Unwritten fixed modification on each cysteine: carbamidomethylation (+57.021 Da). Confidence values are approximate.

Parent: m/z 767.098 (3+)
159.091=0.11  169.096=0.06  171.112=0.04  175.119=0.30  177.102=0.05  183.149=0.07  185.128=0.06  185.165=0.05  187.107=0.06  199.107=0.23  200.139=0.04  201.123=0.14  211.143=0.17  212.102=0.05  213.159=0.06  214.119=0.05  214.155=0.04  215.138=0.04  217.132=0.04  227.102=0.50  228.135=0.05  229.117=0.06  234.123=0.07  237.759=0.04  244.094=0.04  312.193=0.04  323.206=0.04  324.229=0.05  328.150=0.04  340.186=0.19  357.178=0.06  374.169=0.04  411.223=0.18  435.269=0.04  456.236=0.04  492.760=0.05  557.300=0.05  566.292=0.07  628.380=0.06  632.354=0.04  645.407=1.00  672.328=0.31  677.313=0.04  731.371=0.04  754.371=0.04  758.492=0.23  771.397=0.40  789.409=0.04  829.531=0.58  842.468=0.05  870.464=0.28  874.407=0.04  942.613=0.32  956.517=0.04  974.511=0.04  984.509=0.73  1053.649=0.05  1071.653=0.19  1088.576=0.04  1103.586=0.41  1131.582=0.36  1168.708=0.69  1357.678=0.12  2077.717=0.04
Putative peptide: ALRTDDVVNFPEIAIPLLFR
Probability correct: 99%
Mods: none
Theoretical neutral mass: 2298.2736 Da
Matched intensity: 84%
Backbone bonds with an ion: 14 of 19
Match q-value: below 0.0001
Order taken from the database: A1-L2, R3-D5, P16-L17, L18-F19
Marked peaks:
- y1, 175.119
- int. IP-CO, 183.149
- b2, 185.128
- int. PE-CO, 199.107
- int. IP, 211.143
- int. VN, 214.119
- int. PE, 227.102
- y5^2, 323.206
- int. IPL, 324.229
- b6-NH3^2, 328.150
- int. PEI, 340.186
- int. FPE, 374.169
- int. PEIA, 411.223
- y3, 435.269
- b9^2, 492.760
- b5, 557.300
- b10^2, 566.292
- y5-NH3, 628.380
- y5, 645.407
- b6, 672.328
- b7-NH3, 754.371
- y6, 758.492
- b7, 771.397
- y7, 829.531
- a8, 842.468
- b8, 870.464
- y8, 942.613
- a9, 956.517
- b9, 984.509
- y9-H2O, 1053.649
- y9, 1071.653
- a10, 1103.586
- b10, 1131.582
- y10, 1168.708
- b12, 1357.678

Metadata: The sample comes from Phaeodactylum tricornutum. Sample conditions: material: cells. The protease used was trypsin. Acquisition instrument: Q Exactive Plus.